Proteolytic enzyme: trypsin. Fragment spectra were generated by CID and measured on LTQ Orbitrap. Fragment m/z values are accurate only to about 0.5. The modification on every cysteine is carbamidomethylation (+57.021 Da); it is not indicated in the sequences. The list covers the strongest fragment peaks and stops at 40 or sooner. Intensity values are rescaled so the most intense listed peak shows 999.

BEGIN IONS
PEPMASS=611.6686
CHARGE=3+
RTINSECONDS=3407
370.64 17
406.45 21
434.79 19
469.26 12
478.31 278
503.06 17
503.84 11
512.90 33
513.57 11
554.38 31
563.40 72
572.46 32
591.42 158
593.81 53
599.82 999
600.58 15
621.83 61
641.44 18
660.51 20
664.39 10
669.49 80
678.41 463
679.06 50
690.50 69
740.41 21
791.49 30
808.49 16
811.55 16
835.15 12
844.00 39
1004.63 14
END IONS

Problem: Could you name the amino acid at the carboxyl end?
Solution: Lysine [K].

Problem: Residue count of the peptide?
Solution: 17 residues long.

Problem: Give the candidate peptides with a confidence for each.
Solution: RDQIQVAGSSTVLPYAK
ID confidence: near certain

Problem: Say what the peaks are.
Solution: b13^2+ = 678.41; y4 = 478.31; y5 = 591.42; b13-18^2+ = 669.49; b11-18^2+ = 563.40; y6 = 690.50; b12^2+ = 621.83; b16^2+ = 844.00; b10-18^2+ = 512.90; b11^2+ = 572.46; y7 = 791.49; b7^2+ = 406.45; b6 = 740.41; b5 = 641.44

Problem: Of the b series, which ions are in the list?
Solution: b5, b6, b7, b11, b12, b13 and b16.

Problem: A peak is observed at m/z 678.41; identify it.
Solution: The peak at m/z 678.41 comes from b13^2+, that is, the first 13 residues (RDQIQVAGSSTVL), charge 2+.

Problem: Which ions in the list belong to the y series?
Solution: y4, y5, y6 and y7.

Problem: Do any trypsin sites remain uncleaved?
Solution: Yes, 1; the enzyme did not cut after R1.